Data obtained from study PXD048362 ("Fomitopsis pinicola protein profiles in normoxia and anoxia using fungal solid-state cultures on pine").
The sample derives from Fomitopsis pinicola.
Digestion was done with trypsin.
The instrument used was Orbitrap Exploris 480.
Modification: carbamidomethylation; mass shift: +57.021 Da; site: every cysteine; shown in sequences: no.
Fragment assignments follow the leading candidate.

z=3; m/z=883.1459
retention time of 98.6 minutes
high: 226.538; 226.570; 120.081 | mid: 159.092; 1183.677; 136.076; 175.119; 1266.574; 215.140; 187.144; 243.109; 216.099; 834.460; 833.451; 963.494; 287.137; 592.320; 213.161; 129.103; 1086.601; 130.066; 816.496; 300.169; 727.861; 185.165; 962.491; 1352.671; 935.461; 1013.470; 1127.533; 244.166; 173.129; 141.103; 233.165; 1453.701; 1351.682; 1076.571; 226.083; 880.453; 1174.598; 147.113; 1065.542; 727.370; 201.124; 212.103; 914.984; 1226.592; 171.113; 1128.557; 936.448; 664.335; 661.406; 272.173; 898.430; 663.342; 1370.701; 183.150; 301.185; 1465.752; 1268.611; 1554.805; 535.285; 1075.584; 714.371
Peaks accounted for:
y11	1183.68
y1	175.12
b2	216.10
b3	287.14
y7	816.50
b13	1351.68
b10-H2O	1076.57
Leading candidate: SQALMAELLHEAGLPNGVLNIISTR
Chance of being right: 90%
PTMs: none
Intensity explained: 13%
Backbone bonds with an ion: 6 of 24
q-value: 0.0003
Protein: Aldehyde dehydrogenase domain-containing protein (FOMPIDRAFT_1131822, S8DT42)
Protein positions: 188-212
Neutral mass: 2646.416 Da
Stretches of unproven order: S1-Q2, L4-G13, P15-V18, L19-T24